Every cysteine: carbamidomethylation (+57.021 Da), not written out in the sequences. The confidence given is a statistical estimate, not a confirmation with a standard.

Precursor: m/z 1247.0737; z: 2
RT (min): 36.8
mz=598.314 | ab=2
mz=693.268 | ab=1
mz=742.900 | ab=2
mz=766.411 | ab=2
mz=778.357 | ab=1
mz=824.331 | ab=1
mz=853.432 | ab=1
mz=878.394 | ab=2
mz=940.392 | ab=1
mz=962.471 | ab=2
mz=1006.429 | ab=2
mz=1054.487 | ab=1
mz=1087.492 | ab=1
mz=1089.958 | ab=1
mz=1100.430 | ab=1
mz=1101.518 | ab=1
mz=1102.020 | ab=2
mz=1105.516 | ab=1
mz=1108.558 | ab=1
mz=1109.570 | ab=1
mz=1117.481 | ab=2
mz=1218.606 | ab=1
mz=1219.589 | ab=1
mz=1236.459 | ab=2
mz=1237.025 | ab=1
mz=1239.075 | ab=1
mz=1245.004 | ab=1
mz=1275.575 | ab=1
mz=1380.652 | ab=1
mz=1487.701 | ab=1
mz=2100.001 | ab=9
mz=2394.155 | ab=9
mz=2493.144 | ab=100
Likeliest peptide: YETPSDAIEVIS[Phospho]PASSPAPPQEK (good)
Modifications: phosphorylation on S12
Monoisotopic mass: 2492.1360 Da
Matched intensity: 78%
Precursor neutral mass: 2492.133 Da
What each peak is: y5 598.314 | y7 766.411 | y8 853.432 | y11 1108.558 | y12 1275.575 | y14 1487.701 | y20 2100.001 | b6 693.268 | b9 1006.429 | b10 1105.516 | b11 1218.606 | b10-H2O 1087.492 | precursor 2493.144 | y11 iso1 1109.570

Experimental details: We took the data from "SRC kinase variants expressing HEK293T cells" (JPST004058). Taxonomy: Homo sapiens. Sample conditions: strain: HEK293T; material: cell lysate; extract: TiO2 phosphopeptide enrichment; genotype: GFP only (control). Protease for the digest: trypsin.